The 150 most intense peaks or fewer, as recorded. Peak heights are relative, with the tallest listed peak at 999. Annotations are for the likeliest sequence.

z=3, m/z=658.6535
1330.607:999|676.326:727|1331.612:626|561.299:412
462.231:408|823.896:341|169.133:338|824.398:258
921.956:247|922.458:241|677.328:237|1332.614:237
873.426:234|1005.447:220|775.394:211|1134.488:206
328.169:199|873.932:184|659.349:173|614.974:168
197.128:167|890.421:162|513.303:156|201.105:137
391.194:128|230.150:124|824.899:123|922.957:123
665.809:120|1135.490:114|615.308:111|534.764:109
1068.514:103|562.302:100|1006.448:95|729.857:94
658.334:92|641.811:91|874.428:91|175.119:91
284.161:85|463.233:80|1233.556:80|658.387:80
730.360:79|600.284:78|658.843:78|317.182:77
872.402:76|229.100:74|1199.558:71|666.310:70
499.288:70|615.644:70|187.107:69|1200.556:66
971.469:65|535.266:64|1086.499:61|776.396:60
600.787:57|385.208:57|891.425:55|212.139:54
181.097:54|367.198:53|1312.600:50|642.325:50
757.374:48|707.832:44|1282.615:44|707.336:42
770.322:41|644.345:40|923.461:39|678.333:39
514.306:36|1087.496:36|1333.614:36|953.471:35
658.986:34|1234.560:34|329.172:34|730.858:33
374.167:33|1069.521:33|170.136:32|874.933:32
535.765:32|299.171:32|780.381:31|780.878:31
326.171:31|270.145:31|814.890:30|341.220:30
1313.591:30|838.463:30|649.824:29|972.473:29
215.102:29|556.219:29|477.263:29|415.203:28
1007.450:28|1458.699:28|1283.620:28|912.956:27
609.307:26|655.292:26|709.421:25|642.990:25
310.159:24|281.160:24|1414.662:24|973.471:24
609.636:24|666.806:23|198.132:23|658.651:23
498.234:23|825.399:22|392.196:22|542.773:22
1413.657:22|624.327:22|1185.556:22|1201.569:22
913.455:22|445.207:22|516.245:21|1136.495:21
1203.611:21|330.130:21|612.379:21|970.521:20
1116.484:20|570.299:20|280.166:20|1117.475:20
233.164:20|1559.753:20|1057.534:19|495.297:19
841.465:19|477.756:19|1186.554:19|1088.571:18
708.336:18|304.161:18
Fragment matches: [(175.119, "y1"), (304.161, "y2"), (391.194, "y3"), (462.231, "y4"), (561.299, "y5"), (676.326, "y6"), (775.394, "y7"), (890.421, "y8"), (1005.447, "y9"), (1134.488, "y10"), (1233.556, "y11"), (1330.607, "y12"), (665.809, "y12++"), (1458.699, "y13"), (729.857, "y13++"), (1559.753, "y14"), (780.381, "y14++"), (823.896, "y15++"), (873.426, "y16++"), (921.956, "y17++"), (614.974, "y17+++"), (229.100, "b2"), (328.169, "b3"), (415.203, "b4"), (516.245, "b5"), (644.345, "b6"), (542.773, "b10++"), (1199.558, "b11"), (600.284, "b11++"), (649.824, "b12++"), (1413.657, "b13"), (707.336, "b13++"), (374.167, "y3-NH3"), (445.207, "y4-NH3"), (872.402, "y8-H2O"), (1116.484, "y10-H2O"), (1312.600, "y12-H2O"), (814.890, "y15-H2O++"), (912.956, "y17-H2O++"), (310.159, "b3-H2O"), (498.234, "b5-H2O"), (201.105, "a2"), (658.651, "precursor+++"), (169.133, "internal PV-CO"), (187.107, "internal VS"), (197.128, "internal PV"), (212.139, "internal TK-H2O"), (215.102, "internal DV"), (230.150, "internal TK"), (284.161, "internal PVS"), (299.171, "internal STK-H2O"), (317.182, "internal STK"), (326.171, "internal PVE"), (330.130, "internal DDV"), (385.208, "internal PVST"), (513.303, "internal PVSTK"), (655.292, "internal PVEDDV"), (170.136, "internal PV-CO iso1"), (198.132, "internal PV iso1"), (329.172, "b3 iso1"), (392.196, "y3 iso1"), (463.233, "y4 iso1"), (514.306, "internal PVSTK iso1"), (562.302, "y5 iso1"), (600.787, "b11++ iso1"), (615.308, "y17+++ iso1"), (615.644, "y17+++ iso2"), (658.986, "precursor+++ iso1"), (666.310, "y12++ iso1"), (666.806, "y12++ iso2"), (677.328, "y6 iso1"), (678.333, "y6 iso2"), (707.832, "b13++ iso1"), (708.336, "b13++ iso2"), (730.360, "y13++ iso1"), (730.858, "y13++ iso2"), (776.396, "y7 iso1"), (780.878, "y14++ iso1"), (824.398, "y15++ iso1"), (824.899, "y15++ iso2"), (825.399, "y15++ iso3"), (873.932, "y16++ iso1"), (874.428, "y16++ iso2"), (874.933, "y16++ iso3"), (891.425, "y8 iso1"), (913.455, "y17-H2O++ iso1"), (922.458, "y17++ iso1"), (922.957, "y17++ iso2"), (923.461, "y17++ iso3"), (1006.448, "y9 iso1"), (1007.450, "y9 iso2"), (1135.490, "y10 iso1"), (1136.495, "y10 iso2"), (1200.556, "b11 iso1"), (1201.569, "b11 iso2"), (1234.560, "y11 iso1"), (1331.612, "y12 iso1"), (1332.614, "y12 iso2"), (1333.614, "y12 iso3"), (1414.662, "b13 iso1")]
Top candidate: MPVSTKPVEDDVDVASER [0.99]
Species: Homo sapiens
Residues the ladder does not order: none

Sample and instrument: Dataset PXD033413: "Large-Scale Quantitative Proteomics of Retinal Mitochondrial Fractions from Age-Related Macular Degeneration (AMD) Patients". Organism(s): Homo sapiens. RPE pellets freeze/thawed, differential centrifugation to organelle-enriched fraction; surfactant cocktail extraction, precipitation, on-pellet tryptic digestion; nano-LC (65 cm C18, 180 min) Orbitrap Fusion Lumos DDA, HCD, 240k MS1 (IonStar label-free). The sample: material: retinal pigment epithelium, organelle-enriched fraction; clinical group: no AMD (Minnesota Grading System stage 1). Digestion enzyme: trypsin. Instrument used: Orbitrap Fusion Lumos.